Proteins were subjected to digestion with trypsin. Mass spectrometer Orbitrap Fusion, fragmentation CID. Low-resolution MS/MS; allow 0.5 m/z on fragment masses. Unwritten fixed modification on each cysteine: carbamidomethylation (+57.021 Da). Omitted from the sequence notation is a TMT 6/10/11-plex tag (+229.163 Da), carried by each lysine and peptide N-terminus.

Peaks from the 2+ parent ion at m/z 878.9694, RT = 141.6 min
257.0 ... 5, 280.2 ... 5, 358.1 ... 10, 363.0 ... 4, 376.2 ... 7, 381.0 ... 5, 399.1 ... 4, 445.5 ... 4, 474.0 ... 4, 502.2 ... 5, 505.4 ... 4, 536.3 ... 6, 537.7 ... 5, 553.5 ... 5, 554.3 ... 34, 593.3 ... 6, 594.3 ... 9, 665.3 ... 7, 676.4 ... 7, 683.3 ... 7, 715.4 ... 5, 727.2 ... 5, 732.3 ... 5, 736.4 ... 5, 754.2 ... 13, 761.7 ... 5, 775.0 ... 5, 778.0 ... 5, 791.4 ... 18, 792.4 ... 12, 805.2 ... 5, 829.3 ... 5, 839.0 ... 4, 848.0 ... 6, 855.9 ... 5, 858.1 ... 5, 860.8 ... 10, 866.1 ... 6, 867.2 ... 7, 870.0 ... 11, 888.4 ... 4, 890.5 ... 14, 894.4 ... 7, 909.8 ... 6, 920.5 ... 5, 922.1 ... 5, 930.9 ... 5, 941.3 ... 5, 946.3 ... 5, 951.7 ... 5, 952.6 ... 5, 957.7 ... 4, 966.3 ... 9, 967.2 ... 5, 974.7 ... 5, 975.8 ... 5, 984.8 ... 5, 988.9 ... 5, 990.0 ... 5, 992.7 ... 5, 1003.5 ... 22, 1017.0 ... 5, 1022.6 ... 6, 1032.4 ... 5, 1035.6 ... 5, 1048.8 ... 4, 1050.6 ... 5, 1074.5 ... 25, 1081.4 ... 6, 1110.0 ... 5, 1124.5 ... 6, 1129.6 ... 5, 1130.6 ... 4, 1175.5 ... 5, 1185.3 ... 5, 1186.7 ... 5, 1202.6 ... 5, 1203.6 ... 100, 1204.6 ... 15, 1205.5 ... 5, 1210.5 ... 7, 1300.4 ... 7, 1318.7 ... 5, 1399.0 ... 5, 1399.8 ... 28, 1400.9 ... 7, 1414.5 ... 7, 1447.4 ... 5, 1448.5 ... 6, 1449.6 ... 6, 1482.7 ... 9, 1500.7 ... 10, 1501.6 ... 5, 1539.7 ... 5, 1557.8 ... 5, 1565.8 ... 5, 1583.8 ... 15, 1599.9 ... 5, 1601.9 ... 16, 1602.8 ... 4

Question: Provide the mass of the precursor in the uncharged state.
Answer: First m/z − 1.00728, then × 2: 1755.924 Da.

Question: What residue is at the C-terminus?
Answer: Histidine, symbol H.

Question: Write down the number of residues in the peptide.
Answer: Its length is 14 residues.

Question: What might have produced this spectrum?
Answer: LGFEDVIAEPVTTH
Estimated confidence: near certain

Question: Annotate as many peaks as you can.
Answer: 358.1 [y3+], 536.3 [y5-H2O+], 554.3 [y5+], 665.3 [y6-H2O+], 676.4 [b4+], 683.3 [y6+], 736.4 [y7-H2O+], 754.2 [y7+], 791.4 [b5+], 870.0 [parent-H2O++], 890.5 [b6+], 966.3 [y9+], 967.2 [y9+ iso1], 1003.5 [b7+], 1074.5 [b8+], 1081.4 [y10+], 1203.6 [b9+], 1204.6 [b9+ iso1], 1210.5 [y11+], 1399.8 [b11+], 1400.9 [b11+ iso1], 1482.7 [b12-H2O+], 1500.7 [b12+], 1501.6 [b12+ iso1], 1583.8 [b13-H2O+], 1601.9 [b13+], 1602.8 [b13+ iso1]